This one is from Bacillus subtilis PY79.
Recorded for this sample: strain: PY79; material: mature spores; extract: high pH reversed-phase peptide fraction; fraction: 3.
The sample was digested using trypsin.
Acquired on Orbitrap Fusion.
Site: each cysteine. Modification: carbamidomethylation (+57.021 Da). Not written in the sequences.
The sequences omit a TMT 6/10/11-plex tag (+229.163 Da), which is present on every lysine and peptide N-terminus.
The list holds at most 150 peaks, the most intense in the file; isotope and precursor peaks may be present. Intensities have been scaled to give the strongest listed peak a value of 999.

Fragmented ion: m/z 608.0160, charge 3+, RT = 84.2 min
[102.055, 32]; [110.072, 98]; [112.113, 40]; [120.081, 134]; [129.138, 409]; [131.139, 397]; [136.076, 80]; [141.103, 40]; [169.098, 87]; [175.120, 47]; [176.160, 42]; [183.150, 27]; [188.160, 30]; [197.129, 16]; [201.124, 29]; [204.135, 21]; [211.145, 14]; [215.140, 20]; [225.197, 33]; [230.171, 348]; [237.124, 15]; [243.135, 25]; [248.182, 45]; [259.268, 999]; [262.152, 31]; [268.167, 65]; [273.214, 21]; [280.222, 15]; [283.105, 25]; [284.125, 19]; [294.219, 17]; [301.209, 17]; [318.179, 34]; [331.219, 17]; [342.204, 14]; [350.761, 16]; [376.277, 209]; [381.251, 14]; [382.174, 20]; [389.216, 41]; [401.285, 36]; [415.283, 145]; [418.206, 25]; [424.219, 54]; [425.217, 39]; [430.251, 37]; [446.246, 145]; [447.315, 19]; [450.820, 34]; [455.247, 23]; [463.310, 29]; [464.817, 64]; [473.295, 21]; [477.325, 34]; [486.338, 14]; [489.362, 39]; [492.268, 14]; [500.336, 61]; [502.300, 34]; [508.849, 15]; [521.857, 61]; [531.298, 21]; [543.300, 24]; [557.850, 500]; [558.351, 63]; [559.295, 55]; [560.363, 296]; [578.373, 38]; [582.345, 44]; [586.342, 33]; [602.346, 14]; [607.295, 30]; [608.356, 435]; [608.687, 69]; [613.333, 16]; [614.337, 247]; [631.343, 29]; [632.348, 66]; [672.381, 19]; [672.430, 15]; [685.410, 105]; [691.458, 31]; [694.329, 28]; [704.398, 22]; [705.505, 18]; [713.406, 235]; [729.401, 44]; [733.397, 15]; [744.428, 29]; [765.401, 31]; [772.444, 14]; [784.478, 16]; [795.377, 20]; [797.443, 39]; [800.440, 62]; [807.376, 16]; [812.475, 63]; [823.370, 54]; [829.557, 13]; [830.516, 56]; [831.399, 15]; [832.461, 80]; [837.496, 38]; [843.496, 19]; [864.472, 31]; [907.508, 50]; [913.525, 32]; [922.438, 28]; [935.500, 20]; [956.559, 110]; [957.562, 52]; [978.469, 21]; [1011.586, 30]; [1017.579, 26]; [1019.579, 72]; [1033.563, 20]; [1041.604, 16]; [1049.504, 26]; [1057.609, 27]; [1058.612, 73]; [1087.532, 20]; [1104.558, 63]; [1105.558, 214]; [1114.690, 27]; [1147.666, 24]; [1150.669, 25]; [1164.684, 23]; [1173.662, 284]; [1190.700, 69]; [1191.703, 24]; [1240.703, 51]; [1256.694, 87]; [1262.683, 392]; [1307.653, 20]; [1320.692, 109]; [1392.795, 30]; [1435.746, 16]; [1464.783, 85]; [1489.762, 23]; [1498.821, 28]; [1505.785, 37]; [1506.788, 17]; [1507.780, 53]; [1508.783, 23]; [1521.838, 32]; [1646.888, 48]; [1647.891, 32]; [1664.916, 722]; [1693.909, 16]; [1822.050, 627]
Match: AEELGAIIVDPSK with a sodium ion in place of a proton (+21.982 Da) (unlocalised)
Probability correct: 40%
What each peak is: 1822.050 prec | 129.138 reporter | 131.139 reporter | 1262.683 b10 | 230.171 tag ion | 560.363 y3 | 376.277 y1 | 800.440 b6 | 559.295 b3 | 729.401 b5 | 430.251 b2 | 913.525 b7 | 1521.838 y12 | 102.055 immonium E | 1392.795 y11 | 463.310 y2 | 1150.669 y9 | 531.298 a3 | 273.214 a1 | 672.381 b4 | 301.209 b1 | 602.346 prec-NH3³⁺ | 772.444 a6